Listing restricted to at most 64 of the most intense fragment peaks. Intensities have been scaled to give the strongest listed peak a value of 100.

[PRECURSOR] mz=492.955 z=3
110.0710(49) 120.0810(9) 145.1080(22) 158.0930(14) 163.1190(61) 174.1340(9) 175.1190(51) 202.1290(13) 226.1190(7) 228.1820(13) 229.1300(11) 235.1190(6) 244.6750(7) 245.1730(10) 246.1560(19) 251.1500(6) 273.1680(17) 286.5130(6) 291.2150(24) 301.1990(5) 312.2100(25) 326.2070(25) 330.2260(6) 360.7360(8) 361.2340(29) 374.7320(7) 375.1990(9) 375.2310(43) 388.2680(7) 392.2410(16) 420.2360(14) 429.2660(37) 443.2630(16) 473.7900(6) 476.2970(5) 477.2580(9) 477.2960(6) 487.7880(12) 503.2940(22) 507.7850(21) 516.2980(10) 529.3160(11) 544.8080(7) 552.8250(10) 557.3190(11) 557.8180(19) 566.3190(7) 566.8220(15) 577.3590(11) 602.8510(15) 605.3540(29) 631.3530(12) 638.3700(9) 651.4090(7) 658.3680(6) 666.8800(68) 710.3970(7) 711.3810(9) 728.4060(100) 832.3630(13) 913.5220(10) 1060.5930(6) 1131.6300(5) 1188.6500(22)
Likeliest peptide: (+144.10)-GAFGK(+144.10)PQGTVAR (confident)
Modifications: an iTRAQ 4-plex tag on the N-terminus and an iTRAQ 4-plex tag on K5
Molecular formula: C60[13C]6H109N19[15N]2O17
Calculated monoisotopic mass: 1475.8452 Da
Explained intensity: 49%
Backbone bonds with an ion: 11 of 11
Order not fixed by the main ion series: none
Peak identities: 120.0810 -> imm(F) | 145.1080 -> tag ion | 158.0930 -> y1-NH3 | 174.1340 -> a1 | 175.1190 -> y1 | 202.1290 -> b1 | 226.1190 -> int. PQ | 229.1300 -> y2-NH3 | 245.1730 -> a2 | 246.1560 -> y2 | 273.1680 -> b2 | 330.2260 -> int. GK(+144.10) | 375.2310 -> b5^2 | 392.2410 -> a3 | 420.2360 -> b3 | 477.2580 -> b4 | 477.2960 -> int. FGK(+144.10) | 487.7880 -> b7^2 | 503.2940 -> y5 | 507.7850 -> b8-NH3^2 | 516.2980 -> b8^2 | 529.3160 -> y9^2 | 557.8180 -> b9-H2O^2 | 566.8220 -> b9^2 | 602.8510 -> y10^2 | 631.3530 -> y6 | 638.3700 -> y11^2 | 710.3970 -> y7-H2O | 711.3810 -> y7-NH3 | 728.4060 -> y7

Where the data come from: The sample under study is from Mus musculus. Sample details: material: sperm; itraq mix: Cmtm4 knockout and wild type. Digested with trypsin. Instrument of acquisition: Q Exactive.